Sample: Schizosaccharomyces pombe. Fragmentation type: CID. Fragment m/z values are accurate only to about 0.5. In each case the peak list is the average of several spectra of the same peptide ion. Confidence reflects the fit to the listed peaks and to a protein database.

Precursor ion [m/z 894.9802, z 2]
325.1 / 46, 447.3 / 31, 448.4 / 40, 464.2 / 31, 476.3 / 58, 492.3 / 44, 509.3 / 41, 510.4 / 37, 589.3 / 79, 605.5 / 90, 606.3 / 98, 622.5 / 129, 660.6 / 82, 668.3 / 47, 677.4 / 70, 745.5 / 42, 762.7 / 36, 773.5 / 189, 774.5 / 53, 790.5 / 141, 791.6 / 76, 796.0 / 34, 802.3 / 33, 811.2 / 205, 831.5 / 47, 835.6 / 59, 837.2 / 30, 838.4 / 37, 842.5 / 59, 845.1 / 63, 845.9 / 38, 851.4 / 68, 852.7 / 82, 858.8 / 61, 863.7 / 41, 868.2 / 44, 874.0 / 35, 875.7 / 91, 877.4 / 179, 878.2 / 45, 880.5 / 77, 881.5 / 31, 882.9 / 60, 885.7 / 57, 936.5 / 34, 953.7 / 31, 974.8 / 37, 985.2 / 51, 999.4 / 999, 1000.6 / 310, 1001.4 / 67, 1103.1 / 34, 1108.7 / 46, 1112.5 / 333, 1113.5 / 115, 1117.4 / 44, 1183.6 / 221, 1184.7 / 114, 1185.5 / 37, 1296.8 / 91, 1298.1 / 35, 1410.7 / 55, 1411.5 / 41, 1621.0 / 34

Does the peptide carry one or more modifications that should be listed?
None.

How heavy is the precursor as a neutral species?
1787.946 Da. Working: subtract the proton mass 1.00728 from the m/z, then multiply by 2.

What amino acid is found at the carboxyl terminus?
Lysine, written K.

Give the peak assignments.
b5-NH3 476.3, b6-NH3 589.3, b6 606.3, b7-NH3 660.6, y6 668.3, b7 677.4, b8-NH3 773.5, b8-NH3+i 774.5, b8 790.5, b8+i 791.6, y15^2 811.2, y7 831.5, y9 999.4, y9+i 1000.6, y10 1112.5, y10+i 1113.5, y11 1183.6, y11+i 1184.7, y12 1296.8, y13 1410.7, y13+i 1411.5, y15 1621.0

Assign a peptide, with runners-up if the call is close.
PAPLNLAIPAYTFEGSK
Estimated confidence: 0.99

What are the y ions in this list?
y6, y7, y9, y10, y11, y12, y13 and y15.

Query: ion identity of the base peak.
The ion at m/z 999.4 is y9, corresponding to the last 9 residues (PAYTFEGSK), charge 1+.